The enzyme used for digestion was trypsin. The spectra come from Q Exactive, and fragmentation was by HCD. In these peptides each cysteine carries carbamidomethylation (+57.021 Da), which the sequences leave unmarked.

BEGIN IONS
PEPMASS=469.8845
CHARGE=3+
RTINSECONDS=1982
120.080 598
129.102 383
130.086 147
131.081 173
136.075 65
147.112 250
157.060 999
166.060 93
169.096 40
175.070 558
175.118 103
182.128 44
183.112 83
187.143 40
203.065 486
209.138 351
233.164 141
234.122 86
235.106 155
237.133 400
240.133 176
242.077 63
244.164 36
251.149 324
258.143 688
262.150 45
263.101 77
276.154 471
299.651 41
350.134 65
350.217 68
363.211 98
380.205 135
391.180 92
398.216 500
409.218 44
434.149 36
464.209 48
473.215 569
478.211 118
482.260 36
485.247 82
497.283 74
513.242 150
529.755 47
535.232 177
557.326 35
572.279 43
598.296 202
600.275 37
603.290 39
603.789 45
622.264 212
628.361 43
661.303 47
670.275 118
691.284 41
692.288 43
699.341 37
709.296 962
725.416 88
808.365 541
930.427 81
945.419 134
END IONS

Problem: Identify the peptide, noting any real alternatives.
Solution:
  SDFLHVSSGSDEK	high, 99%

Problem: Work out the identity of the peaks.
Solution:
  120.080 F immonium
  129.102 y1-H2O+
  130.086 y1-NH3+
  147.112 y1+
  175.070 a2+
  203.065 b2+
  209.138 internal HV-CO
  235.106 internal DF-CO
  237.133 internal HV
  251.149 internal LH
  258.143 y2-H2O+
  263.101 internal DF
  276.154 y2+
  350.134 b3+
  350.217 internal LHV
  391.180 y3+
  398.216 internal FLH
  464.209 parent-NH3+++
  473.215 y9++
  478.211 y4+
  497.283 internal FLHV
  513.242 internal DFLH
  529.755 y10++
  535.232 y5+
  572.279 a5+
  600.275 b5+
  603.290 y11++
  603.789 y11++ 13C
  622.264 y6+
  691.284 y7-H2O+
  699.341 b6+
  709.296 y7+
  808.365 y8+
  930.427 b9+
  945.419 y9+

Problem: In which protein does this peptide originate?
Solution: Dolichyl-diphosphooligosaccharide--protein glycosyltransferase subunit 1 (OST1, P41543), residues 346 to 358.